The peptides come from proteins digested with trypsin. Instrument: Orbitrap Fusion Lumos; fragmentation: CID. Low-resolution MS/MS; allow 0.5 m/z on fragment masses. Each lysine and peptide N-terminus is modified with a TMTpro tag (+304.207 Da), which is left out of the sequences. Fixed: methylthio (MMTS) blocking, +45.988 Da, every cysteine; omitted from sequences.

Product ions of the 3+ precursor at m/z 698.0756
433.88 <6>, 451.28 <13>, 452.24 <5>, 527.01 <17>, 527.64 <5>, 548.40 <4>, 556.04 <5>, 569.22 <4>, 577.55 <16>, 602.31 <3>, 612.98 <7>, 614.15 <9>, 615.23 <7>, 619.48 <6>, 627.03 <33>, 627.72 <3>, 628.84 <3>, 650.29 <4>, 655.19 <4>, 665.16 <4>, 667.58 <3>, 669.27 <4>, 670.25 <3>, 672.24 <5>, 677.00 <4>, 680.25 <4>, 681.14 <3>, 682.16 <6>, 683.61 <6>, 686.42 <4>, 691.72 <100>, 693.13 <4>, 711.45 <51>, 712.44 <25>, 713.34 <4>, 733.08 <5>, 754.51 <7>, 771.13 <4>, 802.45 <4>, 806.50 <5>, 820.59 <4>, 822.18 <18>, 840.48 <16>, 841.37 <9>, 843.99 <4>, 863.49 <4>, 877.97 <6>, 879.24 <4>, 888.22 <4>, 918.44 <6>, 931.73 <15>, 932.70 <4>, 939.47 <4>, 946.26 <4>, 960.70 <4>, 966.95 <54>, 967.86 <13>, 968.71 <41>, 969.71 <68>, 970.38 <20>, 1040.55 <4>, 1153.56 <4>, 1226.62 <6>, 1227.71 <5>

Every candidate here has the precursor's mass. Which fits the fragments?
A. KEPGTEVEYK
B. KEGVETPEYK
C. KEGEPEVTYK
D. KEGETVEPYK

D, peptide KEGETVEPYK. Matched b and y fragment ions: 4 for A, 6 for B, 6 for C and 13 for D.

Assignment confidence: 99%
Fragment matches: 451.28 y_1, 452.24 y_1 iso1, 527.01 b_4^2, 577.55 b_5^2, 614.15 y_8^2, 627.03 b_6^2, 711.45 y_3, 712.44 y_3 iso1, 840.48 y_4, 841.37 y_4 iso1, 939.47 y_5, 1040.55 y_6, 1153.56 b_5, 1226.62 y_8, 1227.71 y_8 iso1